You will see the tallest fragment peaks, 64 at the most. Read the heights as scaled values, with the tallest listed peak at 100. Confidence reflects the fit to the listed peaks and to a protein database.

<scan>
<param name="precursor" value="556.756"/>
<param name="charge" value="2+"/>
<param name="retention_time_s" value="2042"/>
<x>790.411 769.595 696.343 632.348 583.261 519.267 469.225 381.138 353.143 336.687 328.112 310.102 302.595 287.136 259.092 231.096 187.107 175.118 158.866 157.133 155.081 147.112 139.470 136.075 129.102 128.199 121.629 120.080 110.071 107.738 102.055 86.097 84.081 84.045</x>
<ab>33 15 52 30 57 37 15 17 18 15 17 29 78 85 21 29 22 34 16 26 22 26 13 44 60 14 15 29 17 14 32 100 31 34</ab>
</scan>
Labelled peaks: 84.045 (Imm-E-18); 86.097 (Imm-L/I); 102.055 (a1); 120.080 (Imm-F); 175.118 (y1); 231.096 (a2); 259.092 (b2); 328.112 (b3-18); 469.225 (y3); 519.267 (y4-64); 583.261 (y4); 632.348 (y5-64); 696.343 (y5); 790.411 (y7-64)
Sequence: EESALNM[Oxidation]FR - 0.99
Calculated mass: 1111.4968 Da
Explained intensity: 47%
Backbone bonds with an ion: 5 of 8
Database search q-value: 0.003
Protein: Actin-related protein 2/3 complex subunit (ASPBRDRAFT_128245, A0A1L9UGM6)
Organism: Aspergillus brasiliensis
Order not shown by the fragments: S3-A4, M7-F8

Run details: This sample is of Aspergillus brasiliensis CBS 101740 origin. The digestion used trypsin. Instrument: Q Exactive HF.